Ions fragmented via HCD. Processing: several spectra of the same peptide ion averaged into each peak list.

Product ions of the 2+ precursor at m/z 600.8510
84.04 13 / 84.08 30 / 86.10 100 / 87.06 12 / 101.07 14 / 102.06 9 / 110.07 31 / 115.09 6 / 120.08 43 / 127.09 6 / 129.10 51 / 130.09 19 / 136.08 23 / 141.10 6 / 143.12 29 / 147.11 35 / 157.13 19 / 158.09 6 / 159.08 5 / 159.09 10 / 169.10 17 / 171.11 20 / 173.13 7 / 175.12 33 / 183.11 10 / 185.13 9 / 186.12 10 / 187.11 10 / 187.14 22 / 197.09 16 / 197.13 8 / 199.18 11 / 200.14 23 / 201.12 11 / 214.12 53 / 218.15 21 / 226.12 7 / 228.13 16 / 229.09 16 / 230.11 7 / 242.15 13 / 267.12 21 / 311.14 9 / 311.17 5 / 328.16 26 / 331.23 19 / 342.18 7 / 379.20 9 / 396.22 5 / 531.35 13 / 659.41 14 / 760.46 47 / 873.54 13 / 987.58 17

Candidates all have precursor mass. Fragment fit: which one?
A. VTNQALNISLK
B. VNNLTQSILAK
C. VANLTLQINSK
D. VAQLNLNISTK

Choice B, VNNLTQSILAK. b and y ions matched in the spectrum: 2 for A, 10 for B, 2 for C and 2 for D.

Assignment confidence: very strong, 99%
Labelled peaks:
86.10: immonium L/I
214.12: b2
129.10: y1-H2O
760.46: y7
147.11: y1
84.08: immonium K-NH3
328.16: b3
200.14: y2-H2O
218.15: y2
157.13: internal-LA-CO
331.23: y3
130.09: y1-NH3
987.58: y9
197.09: b2-NH3
229.09: internal-NN
228.13: internal-NL
101.07: immonium Q
659.41: y6
873.54: y8
531.35: y5
84.04: immonium Q-NH3
87.06: immonium N
201.12: y2-NH3
186.12: a2
185.13: internal-LA
311.14: b3-NH3
342.18: internal-NNL
230.11: internal-TQ